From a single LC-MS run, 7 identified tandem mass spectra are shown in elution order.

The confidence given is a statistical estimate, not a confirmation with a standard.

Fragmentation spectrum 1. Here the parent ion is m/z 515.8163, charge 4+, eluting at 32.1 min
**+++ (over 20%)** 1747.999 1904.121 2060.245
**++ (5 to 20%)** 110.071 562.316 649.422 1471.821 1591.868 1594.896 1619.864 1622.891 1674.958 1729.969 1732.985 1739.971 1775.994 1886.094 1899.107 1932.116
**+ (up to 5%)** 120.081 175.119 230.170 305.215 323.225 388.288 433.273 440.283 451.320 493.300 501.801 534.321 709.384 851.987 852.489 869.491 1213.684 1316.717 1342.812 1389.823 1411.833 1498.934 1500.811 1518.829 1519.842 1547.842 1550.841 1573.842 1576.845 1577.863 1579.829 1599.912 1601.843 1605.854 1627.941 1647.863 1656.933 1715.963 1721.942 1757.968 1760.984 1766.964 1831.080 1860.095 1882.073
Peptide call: (+304.21)-QEFNK(+304.21)RPTK(+304.21) (probable)
Labelled peaks:
120.08,Imm-F
305.22,tag ion
433.27,b(1)+
451.32,y(1)+
534.32,a(2)+
562.32,b(2)+
649.42,y(3)+
709.38,b(3)+
1411.83,b(6)+
1498.93,y(7)+
2060.25,precursor+

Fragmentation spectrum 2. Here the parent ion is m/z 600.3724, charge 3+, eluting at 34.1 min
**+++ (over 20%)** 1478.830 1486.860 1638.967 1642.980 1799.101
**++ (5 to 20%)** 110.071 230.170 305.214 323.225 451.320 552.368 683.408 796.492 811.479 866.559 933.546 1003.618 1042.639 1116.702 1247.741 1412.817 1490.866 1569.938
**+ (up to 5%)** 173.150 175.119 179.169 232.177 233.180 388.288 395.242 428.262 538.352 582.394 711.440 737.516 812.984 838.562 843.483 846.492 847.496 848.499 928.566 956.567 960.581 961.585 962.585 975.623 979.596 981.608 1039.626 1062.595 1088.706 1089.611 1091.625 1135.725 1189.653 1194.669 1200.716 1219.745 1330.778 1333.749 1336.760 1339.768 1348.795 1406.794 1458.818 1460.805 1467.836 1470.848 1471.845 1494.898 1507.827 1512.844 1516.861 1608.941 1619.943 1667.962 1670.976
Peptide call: (+304.21)-K(+304.21)EHLMTK(+304.21) (confident)
Labelled peaks:
110.07,Imm-H
305.21,tag ion
451.32,y(1)+
552.37,y(2)+
683.41,y(3)+
737.52,b(1)+
796.49,y(4)+
838.56,a(2)+
866.56,b(2)+
933.55,y(5)+
975.62,a(3)+
1003.62,b(3)+
1062.60,y(6)+
1088.71,a(4)+
1116.70,b(4)+
1219.75,a(5)+
1247.74,b(5)+
1330.78,b(6)-H2O+
1348.80,b(6)+
1799.10,precursor+

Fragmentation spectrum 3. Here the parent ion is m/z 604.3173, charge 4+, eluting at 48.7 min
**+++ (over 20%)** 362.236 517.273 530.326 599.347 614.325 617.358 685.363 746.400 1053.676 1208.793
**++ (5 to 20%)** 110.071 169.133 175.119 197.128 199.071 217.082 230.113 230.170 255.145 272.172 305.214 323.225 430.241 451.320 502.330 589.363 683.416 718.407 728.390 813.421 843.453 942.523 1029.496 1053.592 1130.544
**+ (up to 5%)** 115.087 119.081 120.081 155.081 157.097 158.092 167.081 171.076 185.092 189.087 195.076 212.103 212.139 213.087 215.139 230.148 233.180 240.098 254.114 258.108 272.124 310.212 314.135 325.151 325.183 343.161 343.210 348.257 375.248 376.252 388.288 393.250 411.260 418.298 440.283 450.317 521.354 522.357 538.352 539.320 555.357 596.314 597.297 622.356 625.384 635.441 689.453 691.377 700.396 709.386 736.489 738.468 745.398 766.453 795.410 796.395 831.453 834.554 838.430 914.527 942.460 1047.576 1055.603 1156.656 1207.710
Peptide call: (+304.21)-GPASEPVLTQTSEQAPSSAPR (confident)
Labelled peaks:
157.10,internal PS-CO
158.09,y(1)-NH3+
167.08,internal PS-H2O
169.13,internal PV-CO
171.08,internal TS-H2O
175.12,y(1)+
185.09,internal PS
189.09,internal TS
197.13,internal PV
199.07,internal SE-H2O
212.10,internal TQ-H2O
215.14,internal LT
217.08,internal SE
230.11,internal TQ
240.10,internal EQ-H2O
254.11,internal PSS-H2O
255.15,y(2)-NH3+
258.11,internal EQ
272.12,internal PSS
272.17,y(2)+
305.21,tag ion
310.21,internal PVL
314.14,internal SEP
343.16,internal APSS
343.21,y(3)+
362.24,b(1)+
411.26,internal PVLT
430.24,y(4)+
502.33,a(3)+
517.27,y(5)+
530.33,b(3)+
539.32,internal PVLTQ
589.36,a(4)+
596.31,y(6)-H2O+
597.30,y(6)-NH3+
599.35,b(4)-H2O+
614.33,y(6)+
617.36,b(4)+
685.36,y(7)+
718.41,a(5)+
728.39,b(5)-H2O+
746.40,b(5)+
795.41,y(8)-H2O+
796.40,y(8)-NH3+
813.42,y(8)+
843.45,b(6)+
914.53,a(7)+
942.46,y(9)+
942.52,b(7)+
1029.50,y(10)+
1055.60,b(8)+
1130.54,y(11)+
1156.66,b(9)+

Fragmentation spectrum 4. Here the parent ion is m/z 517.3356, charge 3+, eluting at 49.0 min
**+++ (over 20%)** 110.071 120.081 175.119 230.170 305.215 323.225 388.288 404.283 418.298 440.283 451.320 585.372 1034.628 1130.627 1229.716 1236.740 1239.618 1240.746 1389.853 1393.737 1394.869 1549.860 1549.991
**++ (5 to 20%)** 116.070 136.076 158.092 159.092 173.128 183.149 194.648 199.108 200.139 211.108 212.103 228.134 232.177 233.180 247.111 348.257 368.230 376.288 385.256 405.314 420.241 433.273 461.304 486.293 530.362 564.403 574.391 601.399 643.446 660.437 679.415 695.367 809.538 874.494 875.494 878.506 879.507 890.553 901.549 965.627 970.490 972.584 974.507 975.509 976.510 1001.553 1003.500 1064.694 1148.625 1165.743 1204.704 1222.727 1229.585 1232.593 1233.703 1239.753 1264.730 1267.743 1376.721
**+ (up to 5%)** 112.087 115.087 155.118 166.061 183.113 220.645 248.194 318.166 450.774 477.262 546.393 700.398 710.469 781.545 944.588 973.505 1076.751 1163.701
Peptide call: (+304.21)-K(+304.21)LDVTPIR (probable)
Labelled peaks:
112.09,Imm-R-NH3
158.09,y(1)-NH3+
175.12,y(1)+
305.22,tag ion
368.23,y(3)-NH3+
385.26,y(3)+
585.37,y(5)+
700.40,y(6)+
965.63,b(3)+
1064.69,b(4)+
1165.74,b(5)+
1549.99,precursor+

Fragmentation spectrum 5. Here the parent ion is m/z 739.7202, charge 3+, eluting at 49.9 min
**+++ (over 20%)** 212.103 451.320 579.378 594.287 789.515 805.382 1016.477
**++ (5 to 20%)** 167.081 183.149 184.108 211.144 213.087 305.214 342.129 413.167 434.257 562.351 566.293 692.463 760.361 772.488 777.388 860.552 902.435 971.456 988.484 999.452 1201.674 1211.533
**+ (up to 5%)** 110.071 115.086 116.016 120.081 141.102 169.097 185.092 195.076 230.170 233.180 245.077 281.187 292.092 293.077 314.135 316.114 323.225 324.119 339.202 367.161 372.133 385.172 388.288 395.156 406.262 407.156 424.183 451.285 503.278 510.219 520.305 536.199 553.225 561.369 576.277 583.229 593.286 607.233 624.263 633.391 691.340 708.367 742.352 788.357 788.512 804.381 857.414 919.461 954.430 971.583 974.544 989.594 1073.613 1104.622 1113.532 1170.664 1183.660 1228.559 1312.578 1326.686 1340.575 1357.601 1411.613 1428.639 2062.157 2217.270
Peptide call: (+304.21)-EC(+57.02)PNPNPDEAPLQK(+304.21) (confident)
Labelled peaks:
141.10,internal AP-CO
169.10,internal AP
183.15,internal PL-CO
184.11,internal PN-CO
185.09,internal PD-CO
211.14,internal PL
212.10,internal PN
213.09,internal PD
245.08,internal DE
305.21,tag ion
316.11,internal DEA
324.12,internal PDE-H2O
339.20,internal PLQ
342.13,internal PDE
372.13,internal C(+57.02)PN
406.26,a(1)+
413.17,internal PDEA
424.18,internal PNPD
434.26,b(1)+
451.32,y(1)+
510.22,internal PDEAP
553.23,internal PNPDE
561.37,y(2)-H2O+
562.35,y(2)-NH3+
566.29,a(2)+
576.28,b(2)-H2O+
579.38,y(2)+
594.29,b(2)+
624.26,internal PNPDEA
691.34,b(3)+
692.46,y(3)+
772.49,y(4)-NH3+
777.39,a(4)+
788.36,b(4)-NH3+
789.52,y(4)+
805.38,b(4)+
860.55,y(5)+
902.44,b(5)+
971.58,y(6)-H2O+
988.48,a(6)+
989.59,y(6)+
999.45,b(6)-NH3+
1016.48,b(6)+
1104.62,y(7)+
1113.53,b(7)+
1183.66,y(8)-H2O+
1201.67,y(8)+
1211.53,b(8)-NH3+
1228.56,b(8)+
1340.58,b(9)-NH3+
1357.60,b(9)+
1411.61,b(10)-NH3+
1428.64,b(10)+

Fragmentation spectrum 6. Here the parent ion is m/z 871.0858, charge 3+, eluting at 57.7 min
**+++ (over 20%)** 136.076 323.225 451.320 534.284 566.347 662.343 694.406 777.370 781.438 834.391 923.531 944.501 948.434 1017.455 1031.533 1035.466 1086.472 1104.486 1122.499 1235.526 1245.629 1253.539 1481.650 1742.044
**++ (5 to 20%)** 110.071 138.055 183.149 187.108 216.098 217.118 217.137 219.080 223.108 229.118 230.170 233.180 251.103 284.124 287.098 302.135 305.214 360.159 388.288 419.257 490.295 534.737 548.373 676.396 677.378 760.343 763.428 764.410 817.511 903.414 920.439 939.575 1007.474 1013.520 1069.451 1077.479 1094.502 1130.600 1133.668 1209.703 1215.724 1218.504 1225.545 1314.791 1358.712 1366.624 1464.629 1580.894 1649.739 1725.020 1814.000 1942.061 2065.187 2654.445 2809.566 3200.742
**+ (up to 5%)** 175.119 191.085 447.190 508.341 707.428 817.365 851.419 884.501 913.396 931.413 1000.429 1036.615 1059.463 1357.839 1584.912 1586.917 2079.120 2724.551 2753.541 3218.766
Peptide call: (+304.21)-NDQDGNSSMIDVSYSQDK(+304.21) (confident)
Labelled peaks:
136.08,Imm-Y
187.11,internal VS
191.09,internal SM-CO
216.10,internal SQ
219.08,internal SM
223.11,internal SY-CO
229.12,internal ID
251.10,internal SY
284.12,internal DVS-H2O
287.10,internal DGN
302.14,internal DVS
305.21,tag ion
360.16,internal MID
419.26,b(1)+
447.19,internal SMID
451.32,y(1)+
534.28,b(2)+
566.35,y(2)+
662.34,b(3)+
676.40,y(3)-H2O+
677.38,y(3)-NH3+
694.41,y(3)+
760.34,b(4)-NH3+
763.43,y(4)-H2O+
764.41,y(4)-NH3+
777.37,b(4)+
781.44,y(4)+
817.37,b(5)-NH3+
834.39,b(5)+
920.44,a(6)+
931.41,b(6)-NH3+
944.50,y(5)+
948.43,b(6)+
1007.47,a(7)+
1013.52,y(6)-H2O+
1017.46,b(7)-H2O+
1031.53,y(6)+
1035.47,b(7)+
1094.50,a(8)+
1104.49,b(8)-H2O+
1122.50,b(8)+
1130.60,y(7)+
1225.55,a(9)+
1235.53,b(9)-H2O+
1245.63,y(8)+
1253.54,b(9)+
1358.71,y(9)+
1366.62,b(10)+
1464.63,b(11)-NH3+
1481.65,b(11)+
1649.74,b(13)-H2O+

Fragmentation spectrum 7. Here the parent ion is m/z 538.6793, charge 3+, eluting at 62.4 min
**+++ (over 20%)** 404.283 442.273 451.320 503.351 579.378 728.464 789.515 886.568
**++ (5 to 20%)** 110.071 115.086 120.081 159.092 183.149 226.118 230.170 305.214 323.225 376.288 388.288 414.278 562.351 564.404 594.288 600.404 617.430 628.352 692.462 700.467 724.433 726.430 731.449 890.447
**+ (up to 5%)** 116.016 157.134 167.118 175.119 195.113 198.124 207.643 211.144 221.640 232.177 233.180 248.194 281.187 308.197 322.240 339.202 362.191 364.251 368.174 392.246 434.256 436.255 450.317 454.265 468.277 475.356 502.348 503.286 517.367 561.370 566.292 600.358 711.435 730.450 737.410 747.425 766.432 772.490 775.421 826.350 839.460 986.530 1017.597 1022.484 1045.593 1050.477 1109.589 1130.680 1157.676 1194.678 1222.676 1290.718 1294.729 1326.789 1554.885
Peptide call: (+304.21)-VVPQPPLQK(+304.21) (confident)
Labelled peaks:
167.12,internal PP-CO
183.15,internal PL-CO
195.11,internal PP
198.12,internal PQ-CO
211.14,internal PL
226.12,internal PQ
305.21,tag ion
308.20,internal PPL
339.20,internal PLQ
376.29,a(1)+
404.28,b(1)+
436.26,internal QPPL
451.32,y(1)+
475.36,a(2)+
503.35,b(2)+
561.37,y(2)-H2O+
562.35,y(2)-NH3+
579.38,y(2)+
600.40,b(3)+
692.46,y(3)+
700.47,a(4)+
711.44,b(4)-NH3+
728.46,b(4)+
772.49,y(4)-NH3+
789.52,y(4)+
886.57,y(5)+
Further peaks fit a co-eluting peptide: (+304.21)-HWFDC(+57.02)LK(+304.21), charge 3, m/z 538.63; its peaks: y(2)+ 564.40, b(2)+ 628.35, y(3)+ 724.43, b(3)+ 775.42, y(4)+ 839.46, b(4)+ 890.45, y(5)+ 986.53, b(5)+ 1050.48

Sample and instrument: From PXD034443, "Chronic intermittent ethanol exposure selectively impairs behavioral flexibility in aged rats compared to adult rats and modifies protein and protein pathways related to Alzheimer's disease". Sample source (organism): Rattus norvegicus. Recorded for this sample: material: hippocampus; time: young adult (8 weeks old at start); tmt mix: ethanol gavage and water gavage rats; fraction: 14. Protease used: trypsin. Spectrometer: Q Exactive HF.